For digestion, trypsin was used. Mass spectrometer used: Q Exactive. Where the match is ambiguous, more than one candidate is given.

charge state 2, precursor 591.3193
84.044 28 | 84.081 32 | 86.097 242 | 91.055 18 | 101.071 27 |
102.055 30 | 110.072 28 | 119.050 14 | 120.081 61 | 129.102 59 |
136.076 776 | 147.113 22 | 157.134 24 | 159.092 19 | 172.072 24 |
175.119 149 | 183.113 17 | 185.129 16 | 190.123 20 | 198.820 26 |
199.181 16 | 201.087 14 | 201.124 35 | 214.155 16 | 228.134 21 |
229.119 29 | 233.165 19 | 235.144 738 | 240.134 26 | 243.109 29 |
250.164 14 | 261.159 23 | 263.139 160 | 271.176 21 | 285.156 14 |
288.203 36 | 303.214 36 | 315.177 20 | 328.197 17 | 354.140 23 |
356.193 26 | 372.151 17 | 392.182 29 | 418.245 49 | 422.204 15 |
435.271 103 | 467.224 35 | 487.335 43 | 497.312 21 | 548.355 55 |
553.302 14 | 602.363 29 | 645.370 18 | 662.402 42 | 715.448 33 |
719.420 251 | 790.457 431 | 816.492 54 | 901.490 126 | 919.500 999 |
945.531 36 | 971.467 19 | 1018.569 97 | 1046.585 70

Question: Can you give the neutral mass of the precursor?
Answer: A neutral mass of 1180.624 Da follows from (m/z − 1.00728) × 2.

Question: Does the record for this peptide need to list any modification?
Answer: No.

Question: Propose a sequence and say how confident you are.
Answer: YVEAGNIFLR, near certain

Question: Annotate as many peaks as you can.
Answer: 175.119 is y1, 288.203 is y2, 435.271 is y3, 548.355 is y4, 662.402 is y5, 719.420 is y6, 790.457 is y7, 919.500 is y8, 1018.569 is y9, 263.139 is b2, 392.182 is b3, 271.176 is y2-NH3, 418.245 is y3-NH3, 645.370 is y5-NH3, 901.490 is y8-H2O, 235.144 is a2, 172.072 is int(GN), 201.087 is int(EA), 201.124 is int(VE-CO), 228.134 is int(NI), 229.119 is int(VE), 233.165 is int(IF-CO), 243.109 is int(AGN), 261.159 is int(IF), 285.156 is int(GNI), 356.193 is int(AGNI), 372.151 is int(EAGN), 84.044 is immonium E-H2O, 86.097 is immonium L/I, 102.055 is immonium E, 120.081 is immonium F, 136.076 is immonium Y

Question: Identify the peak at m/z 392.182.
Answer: What appears at m/z 392.182 is b3, namely the first 3 residues (YVE), charge 1+.

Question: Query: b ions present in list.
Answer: b2 and b3.

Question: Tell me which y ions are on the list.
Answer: y1, y2, y3, y4, y5, y6, y7, y8 and y9.

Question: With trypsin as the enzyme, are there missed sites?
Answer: Missed sites: 0.